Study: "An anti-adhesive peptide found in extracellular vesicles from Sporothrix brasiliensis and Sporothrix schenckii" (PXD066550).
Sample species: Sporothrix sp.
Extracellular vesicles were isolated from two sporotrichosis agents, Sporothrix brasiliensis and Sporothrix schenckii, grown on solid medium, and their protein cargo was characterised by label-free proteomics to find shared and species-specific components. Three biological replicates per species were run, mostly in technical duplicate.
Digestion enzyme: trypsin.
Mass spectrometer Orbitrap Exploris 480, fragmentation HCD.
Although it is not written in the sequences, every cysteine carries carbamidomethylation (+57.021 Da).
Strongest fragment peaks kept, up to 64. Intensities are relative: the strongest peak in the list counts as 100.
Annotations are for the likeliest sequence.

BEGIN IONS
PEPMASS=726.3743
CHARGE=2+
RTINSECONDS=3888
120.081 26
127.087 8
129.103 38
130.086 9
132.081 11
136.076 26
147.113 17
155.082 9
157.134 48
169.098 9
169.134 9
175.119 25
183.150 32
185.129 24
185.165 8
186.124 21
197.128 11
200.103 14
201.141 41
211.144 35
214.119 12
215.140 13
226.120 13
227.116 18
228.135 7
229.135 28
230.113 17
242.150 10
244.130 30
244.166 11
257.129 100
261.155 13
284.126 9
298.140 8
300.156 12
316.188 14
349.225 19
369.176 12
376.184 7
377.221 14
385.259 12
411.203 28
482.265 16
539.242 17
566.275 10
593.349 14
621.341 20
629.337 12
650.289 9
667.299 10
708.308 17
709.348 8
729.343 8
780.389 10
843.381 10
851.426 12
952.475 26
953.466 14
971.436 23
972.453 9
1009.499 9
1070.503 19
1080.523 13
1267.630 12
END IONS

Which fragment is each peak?
a2 = 157.13 | y1-H2O = 129.10 | y2-NH3 = 244.13 | immonium Y = 136.08 | y8 = 952.48 | b2 = 185.13 | y1 = 147.11 | y4 = 539.24 | b5-H2O = 482.27 | y2 = 261.16 | y7 = 851.43 | b4-H2O = 369.18 | b3 = 300.16 | y11 = 1267.63 | y5 = 667.30 | y6 = 780.39 | y1-NH3 = 130.09 | y3 = 376.18

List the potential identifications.
- ALDSLTALQYDNK (confidence 99%)
Looks chimeric with: GNPLVQNYPYMR/2 at m/z 726.36, with y1 = 175.12 | y4 = 566.28 | y5 = 729.34 | y6 = 843.38 | y7 = 971.44 | y8 = 1070.50